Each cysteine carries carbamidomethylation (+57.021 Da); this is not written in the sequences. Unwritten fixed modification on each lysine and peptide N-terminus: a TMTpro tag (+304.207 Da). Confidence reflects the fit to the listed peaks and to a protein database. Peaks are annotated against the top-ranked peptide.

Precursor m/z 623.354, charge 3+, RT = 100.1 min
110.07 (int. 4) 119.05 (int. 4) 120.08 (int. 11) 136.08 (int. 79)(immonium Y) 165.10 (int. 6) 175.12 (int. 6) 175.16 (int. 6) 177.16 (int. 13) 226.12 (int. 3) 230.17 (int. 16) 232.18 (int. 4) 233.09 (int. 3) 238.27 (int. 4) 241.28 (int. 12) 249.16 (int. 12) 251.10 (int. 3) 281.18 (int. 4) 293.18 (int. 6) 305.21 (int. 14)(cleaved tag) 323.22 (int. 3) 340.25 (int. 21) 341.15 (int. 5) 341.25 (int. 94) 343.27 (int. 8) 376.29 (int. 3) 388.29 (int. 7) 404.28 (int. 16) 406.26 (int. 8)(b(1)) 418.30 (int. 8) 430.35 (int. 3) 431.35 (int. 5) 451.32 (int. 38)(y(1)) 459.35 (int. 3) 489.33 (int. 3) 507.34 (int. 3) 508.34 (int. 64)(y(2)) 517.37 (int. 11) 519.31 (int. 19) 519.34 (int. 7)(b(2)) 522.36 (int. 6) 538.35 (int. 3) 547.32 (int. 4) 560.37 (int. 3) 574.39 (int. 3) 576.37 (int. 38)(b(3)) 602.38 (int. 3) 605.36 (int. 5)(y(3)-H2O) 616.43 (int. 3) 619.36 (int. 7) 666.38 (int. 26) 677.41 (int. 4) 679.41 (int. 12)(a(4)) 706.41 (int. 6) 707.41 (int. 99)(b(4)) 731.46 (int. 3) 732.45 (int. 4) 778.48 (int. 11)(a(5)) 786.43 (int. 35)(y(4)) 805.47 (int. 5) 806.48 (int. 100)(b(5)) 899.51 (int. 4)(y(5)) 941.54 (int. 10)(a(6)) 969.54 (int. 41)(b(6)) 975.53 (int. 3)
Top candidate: TLGMVYIYDGK
Confidence: confident, 99%
Mods: only the fixed ones
Bond coverage: 9 of 10
From protein: Integrin alpha-V (Itgav, P43406)
Residues: 279-289
Protein's organism: Mus musculus
Order not fixed by the main ion series: Y8-D9

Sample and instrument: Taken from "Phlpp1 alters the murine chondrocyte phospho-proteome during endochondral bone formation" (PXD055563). The sample was taken from Mus musculus. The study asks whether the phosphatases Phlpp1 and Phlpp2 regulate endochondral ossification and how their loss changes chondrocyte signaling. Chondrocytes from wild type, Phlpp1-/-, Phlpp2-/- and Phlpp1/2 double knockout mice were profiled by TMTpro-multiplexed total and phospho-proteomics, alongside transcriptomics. Experimental condition: material: chondrocytes; extract: total protein (unenriched); fraction: 04. Digestion enzyme: trypsin. Source instrument: Orbitrap Fusion Lumos.